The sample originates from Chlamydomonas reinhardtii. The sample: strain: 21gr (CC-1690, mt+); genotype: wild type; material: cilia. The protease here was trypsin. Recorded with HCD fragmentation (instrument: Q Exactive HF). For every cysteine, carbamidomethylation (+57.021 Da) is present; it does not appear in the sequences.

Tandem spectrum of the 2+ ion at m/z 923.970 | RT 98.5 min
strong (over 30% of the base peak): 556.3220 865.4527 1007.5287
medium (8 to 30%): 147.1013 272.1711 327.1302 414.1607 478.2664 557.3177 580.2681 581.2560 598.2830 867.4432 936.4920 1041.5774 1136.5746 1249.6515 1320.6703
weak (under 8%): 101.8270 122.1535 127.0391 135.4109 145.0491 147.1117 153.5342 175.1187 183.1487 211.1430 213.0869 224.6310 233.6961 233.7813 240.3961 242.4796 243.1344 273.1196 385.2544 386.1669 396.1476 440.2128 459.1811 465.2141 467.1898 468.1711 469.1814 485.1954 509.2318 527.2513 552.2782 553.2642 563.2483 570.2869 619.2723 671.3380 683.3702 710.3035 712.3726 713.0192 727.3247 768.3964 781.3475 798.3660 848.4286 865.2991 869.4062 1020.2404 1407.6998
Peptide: LPDNSALEAAPPDGNLPR (99%)
PTMs: none
Taxon: Chlamydomonas reinhardtii
Precursor neutral mass: 1845.925 Da
Fragment ions: 175.1187 (y1), 183.1487 (a2), 211.1430 (b2), 213.0869 (int PD), 243.1344 (int LE), 272.1711 (y2), 273.1196 (int NSA), 327.1302 (int PDN), 385.2544 (y3), 414.1607 (int PDNS), 440.2128 (b4), 485.1954 (int PDNSA), 509.2318 (b5-H2O), 527.2513 (b5), 556.3220 (y5), 570.2869 (a6), 580.2681 (b6-H2O), 581.2560 (b6-NH3), 598.2830 (b6), 671.3380 (y6), 768.3964 (y7), 848.4286 (y8-NH3), 865.4527 (y8), 867.4432 (y17^2+), 936.4920 (y9), 1007.5287 (y10), 1136.5746 (y11), 1249.6515 (y12), 1320.6703 (y13), 1407.6998 (y14)